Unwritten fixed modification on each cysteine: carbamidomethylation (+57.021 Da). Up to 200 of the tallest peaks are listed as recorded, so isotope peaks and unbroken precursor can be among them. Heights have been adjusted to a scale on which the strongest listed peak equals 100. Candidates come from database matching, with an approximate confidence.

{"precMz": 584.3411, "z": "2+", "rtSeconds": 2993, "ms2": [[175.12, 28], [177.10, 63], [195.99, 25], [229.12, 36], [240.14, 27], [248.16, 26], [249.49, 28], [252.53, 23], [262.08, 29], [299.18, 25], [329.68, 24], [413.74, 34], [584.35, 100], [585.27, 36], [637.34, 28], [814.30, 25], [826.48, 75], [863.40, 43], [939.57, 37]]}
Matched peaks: 175.12 (y1 +R); 826.48 (y7); 413.74 (y7^2); 939.57 (y8 +L); 229.12 (b2 +EV)
Peptide candidates:
1) EVLPPEVTKR (confidence 90%)
Modifications: none
Formula: C52H90N14O16
Theoretical neutral mass: 1166.6659 Da
Precursor mass error: +1.5 ppm
Share of listed intensity explained: 30%
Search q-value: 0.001
Order not fixed by the main ion series: E1-V2, P4-K9

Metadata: The analysed material came from Aquifex aeolicus. Recorded for this sample: strain: VF5; material: cells; medium: SME mineral medium with H2/CO2 and thiosulfate; time: late exponential phase; extract: soluble fraction. Digestion was done with trypsin. The instrument in this experiment was Q Exactive; ions were fragmented by HCD.